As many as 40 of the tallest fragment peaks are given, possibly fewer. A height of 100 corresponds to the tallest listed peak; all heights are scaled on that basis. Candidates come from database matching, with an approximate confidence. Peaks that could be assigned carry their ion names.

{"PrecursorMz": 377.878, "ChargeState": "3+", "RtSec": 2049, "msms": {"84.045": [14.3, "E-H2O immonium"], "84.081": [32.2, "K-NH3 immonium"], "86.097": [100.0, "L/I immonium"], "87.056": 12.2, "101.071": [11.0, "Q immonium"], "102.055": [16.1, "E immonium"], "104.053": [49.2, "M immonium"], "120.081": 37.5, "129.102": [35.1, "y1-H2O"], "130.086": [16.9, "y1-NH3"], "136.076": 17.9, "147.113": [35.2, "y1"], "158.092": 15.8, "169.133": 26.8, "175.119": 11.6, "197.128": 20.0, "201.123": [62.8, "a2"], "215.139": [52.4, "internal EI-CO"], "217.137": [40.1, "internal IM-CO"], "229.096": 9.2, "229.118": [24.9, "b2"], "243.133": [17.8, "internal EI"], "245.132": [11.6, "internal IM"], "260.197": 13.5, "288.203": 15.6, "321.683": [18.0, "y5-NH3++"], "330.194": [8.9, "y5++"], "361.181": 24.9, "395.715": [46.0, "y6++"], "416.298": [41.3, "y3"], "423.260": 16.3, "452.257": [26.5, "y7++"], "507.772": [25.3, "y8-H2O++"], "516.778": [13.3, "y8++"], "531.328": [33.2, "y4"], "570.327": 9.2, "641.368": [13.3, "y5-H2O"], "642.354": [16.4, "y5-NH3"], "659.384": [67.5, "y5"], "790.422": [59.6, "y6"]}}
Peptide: VEIMQDLRK
Conf.: firm, 99%
Mods: none | Calculated mass: 1130.6118 Da | Explained intensity: 79% | Neutral mass: 1130.612 Da

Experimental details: Sample from Maribacter sp. MAR_2009_72. Sample conditions: strain: MAR_2009_72 (DSM 29384); material: cells; medium: HaHa_100V with 0.3 g/L casamino acids; treatment: galactose; dose: 2 g/L; time: harvest at OD600 0.25. The protease used was trypsin. Instrument: Q Exactive HF; fragmentation: HCD.